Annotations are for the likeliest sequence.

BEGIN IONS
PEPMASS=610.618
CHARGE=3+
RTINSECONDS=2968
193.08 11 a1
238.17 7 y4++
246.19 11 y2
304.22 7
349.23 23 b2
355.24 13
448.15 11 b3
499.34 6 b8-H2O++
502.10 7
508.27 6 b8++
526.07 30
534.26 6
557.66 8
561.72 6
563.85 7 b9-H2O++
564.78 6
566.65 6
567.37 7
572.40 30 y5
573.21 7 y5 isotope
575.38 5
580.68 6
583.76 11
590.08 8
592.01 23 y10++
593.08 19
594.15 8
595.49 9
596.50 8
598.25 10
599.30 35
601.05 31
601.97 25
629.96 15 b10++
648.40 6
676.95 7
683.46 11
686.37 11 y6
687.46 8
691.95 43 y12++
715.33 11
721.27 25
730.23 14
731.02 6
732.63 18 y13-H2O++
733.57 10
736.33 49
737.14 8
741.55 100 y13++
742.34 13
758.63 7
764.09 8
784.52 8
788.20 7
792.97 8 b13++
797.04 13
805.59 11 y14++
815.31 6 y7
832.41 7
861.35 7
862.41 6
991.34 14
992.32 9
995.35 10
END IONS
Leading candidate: [Carbamidomethyl]-YQVSIHETENPNDAR
Match confidence: moderate
Other contenders: none

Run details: Sample species: Magallana gigas. Conditions of this sample: material: gill mitochondria; extract: phosphoprotein-enriched mitochondrial proteins. The peptides result from digestion with trypsin. Fragmented by CID. MS2 resolution: low (0.5 m/z tolerance).